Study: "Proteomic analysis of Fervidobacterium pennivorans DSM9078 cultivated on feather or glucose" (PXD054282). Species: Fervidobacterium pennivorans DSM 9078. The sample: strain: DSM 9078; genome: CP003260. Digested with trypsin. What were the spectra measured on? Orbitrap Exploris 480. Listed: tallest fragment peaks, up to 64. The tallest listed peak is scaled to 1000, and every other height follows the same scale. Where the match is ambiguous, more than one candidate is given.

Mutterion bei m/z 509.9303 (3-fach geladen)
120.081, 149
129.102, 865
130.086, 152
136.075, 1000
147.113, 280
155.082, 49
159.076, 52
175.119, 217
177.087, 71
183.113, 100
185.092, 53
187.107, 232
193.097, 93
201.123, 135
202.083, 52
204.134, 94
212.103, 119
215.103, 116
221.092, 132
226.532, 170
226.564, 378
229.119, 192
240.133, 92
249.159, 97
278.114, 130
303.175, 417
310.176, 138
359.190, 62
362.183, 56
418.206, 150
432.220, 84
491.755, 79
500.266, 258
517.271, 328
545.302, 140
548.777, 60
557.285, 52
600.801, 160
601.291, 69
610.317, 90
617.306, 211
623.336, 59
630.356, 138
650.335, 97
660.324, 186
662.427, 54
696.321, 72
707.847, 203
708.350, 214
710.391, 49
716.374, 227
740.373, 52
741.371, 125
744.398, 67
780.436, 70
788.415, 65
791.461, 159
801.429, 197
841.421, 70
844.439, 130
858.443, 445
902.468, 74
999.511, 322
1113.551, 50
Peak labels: {"y1 +R": 175.119, "y2 +Q": 303.175, "y3 +E": 432.220, "y4 +I": 545.302, "y5 +D": 660.324, "y6 +K": 788.415, "y7 +N": 902.468, "y8 +P": 999.511, "y8 2+": 500.266, "y9 +N": 1113.551, "y9 2+": 557.285, "y10 2+ +S": 600.801, "y11 2+ +V": 650.335, "y12 2+ +D": 707.847, "b2 +ID": 229.119, "b10 2+": 548.777, "y8-NH3 2+": 491.755, "b3-H2O": 310.176, "a2": 201.123, "y12 2+ M+1": 708.350}
Peptide: IDVSNPNKDIEQR, 0.99
Mods: none
Explained intensity: 30%
Cleavages seen: 12 of 12
Order not fixed by the main ion series: none